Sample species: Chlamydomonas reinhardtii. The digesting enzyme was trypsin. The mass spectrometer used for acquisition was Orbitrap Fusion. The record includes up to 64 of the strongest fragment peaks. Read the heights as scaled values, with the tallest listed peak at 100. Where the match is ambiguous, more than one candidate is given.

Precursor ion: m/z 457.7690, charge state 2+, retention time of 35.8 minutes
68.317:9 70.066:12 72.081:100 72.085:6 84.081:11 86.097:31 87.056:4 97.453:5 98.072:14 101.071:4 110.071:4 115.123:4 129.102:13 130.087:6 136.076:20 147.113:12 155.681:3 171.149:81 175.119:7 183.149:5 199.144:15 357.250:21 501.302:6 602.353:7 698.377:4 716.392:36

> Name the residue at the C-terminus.
Lysine, i.e. K.

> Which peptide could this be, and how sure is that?
VVNTGSPIK (prob. 99%)

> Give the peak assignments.
70.066: immonium P | 72.081: immonium V | 84.081: immonium K-NH3 | 86.097: immonium L/I | 87.056: immonium N | 129.102: y1-H2O | 130.087: y1-NH3 | 147.113: y1 | 171.149: a2 | 199.144: b2 | 357.250: y3 | 501.302: y5 | 602.353: y6 | 698.377: y7-H2O | 716.392: y7